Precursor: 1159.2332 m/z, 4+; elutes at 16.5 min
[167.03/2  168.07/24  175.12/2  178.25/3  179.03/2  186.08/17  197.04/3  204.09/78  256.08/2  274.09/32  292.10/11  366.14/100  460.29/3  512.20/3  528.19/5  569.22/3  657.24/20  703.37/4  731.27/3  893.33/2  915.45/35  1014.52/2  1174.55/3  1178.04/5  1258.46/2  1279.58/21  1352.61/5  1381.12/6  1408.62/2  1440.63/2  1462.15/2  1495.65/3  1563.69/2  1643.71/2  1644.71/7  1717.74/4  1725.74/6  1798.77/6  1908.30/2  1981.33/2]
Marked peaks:
- y1 +R, 175.12
- y4 +TAI, 460.29
- y6 +QD, 703.37
- y8 +PD, 915.45
- y9 +V, 1014.52
- y10 +C[Carbamidomethyl], 1174.55
- y12 +SM[Oxidation], 1408.62
- y13 +S, 1495.65
- b13, 1440.63
- oxonium HexNAc-2H2O, 168.07
- oxonium HexNAc-H2O, 186.08
- oxonium HexNAc, 204.09
- oxonium NeuAc-H2O, 274.09
- oxonium NeuAc, 292.10
- oxonium HexHexNAc, 366.14
- oxonium Hex2HexNAc, 528.19
- oxonium HexHexNAcNeuAc, 657.24
- Y0 2+, 1178.04
- Y1 2+, 1279.58
- Y2 2+, 1381.12
- Y3 2+, 1462.15
Proposed peptide: GLTFQQNASSM[Oxidation]C[Carbamidomethyl]VPDQDTAIR carrying about 2279 Da of N-glycan of unsettled composition
Probability correct: 90%

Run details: Derived from Homo sapiens. Sample conditions: material: blood plasma IgG; clinical group: healthy control. Proteins were digested with trypsin. Mass spectrometer Orbitrap Fusion Lumos, fragmentation HCD.